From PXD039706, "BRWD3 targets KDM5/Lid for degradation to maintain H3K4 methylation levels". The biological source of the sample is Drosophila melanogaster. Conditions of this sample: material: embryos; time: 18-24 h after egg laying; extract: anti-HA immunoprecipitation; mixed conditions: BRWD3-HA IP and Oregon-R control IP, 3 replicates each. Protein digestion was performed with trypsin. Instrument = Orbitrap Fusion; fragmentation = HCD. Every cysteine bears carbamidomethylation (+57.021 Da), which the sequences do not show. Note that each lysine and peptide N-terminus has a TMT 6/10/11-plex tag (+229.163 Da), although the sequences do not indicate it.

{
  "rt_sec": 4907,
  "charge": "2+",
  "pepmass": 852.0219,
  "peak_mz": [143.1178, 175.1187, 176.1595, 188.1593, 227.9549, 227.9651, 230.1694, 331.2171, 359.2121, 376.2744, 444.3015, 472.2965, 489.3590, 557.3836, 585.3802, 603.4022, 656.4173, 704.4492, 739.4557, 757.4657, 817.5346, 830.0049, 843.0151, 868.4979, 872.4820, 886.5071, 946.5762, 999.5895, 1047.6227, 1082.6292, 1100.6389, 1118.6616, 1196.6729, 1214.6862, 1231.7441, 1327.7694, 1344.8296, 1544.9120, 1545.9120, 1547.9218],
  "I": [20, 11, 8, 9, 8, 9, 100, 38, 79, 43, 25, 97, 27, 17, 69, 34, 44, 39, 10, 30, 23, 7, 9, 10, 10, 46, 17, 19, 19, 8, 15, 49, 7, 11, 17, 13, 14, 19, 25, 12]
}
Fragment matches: 376.27 y1, 489.36 y2, 603.40 y3, 704.45 y4, 817.53 y5, 946.58 y6, 1047.62 y7, 1118.66 y8, 1231.74 y9, 1344.83 y10, 359.21 b1, 472.30 b2, 585.38 b3, 656.42 b4, 757.47 b5, 886.51 b6, 999.59 b7, 1100.64 b8, 1214.69 b9, 1327.77 b10, 739.46 b5-H2O, 868.50 b6-H2O, 1082.63 b8-H2O, 1196.67 b9-H2O, 331.22 a1, 444.30 a2, 557.38 a3, 843.02 prec-H2O++, 230.17 cleaved tag
First choice: ELIATELTNLK
ID confidence: firm
Alternatives: n/a
Elemental formula: C71[13C]8H137N15[15N]2O23; Error: +0.6 ppm; Intensity explained: 87%; Cleavages seen: 10 of 10; From protein: Gem-associated protein 5 (rig, Q86BY9); Position in protein: 1035-1045; Measured neutral mass: 1702.029 Da; Residues the ladder does not order: none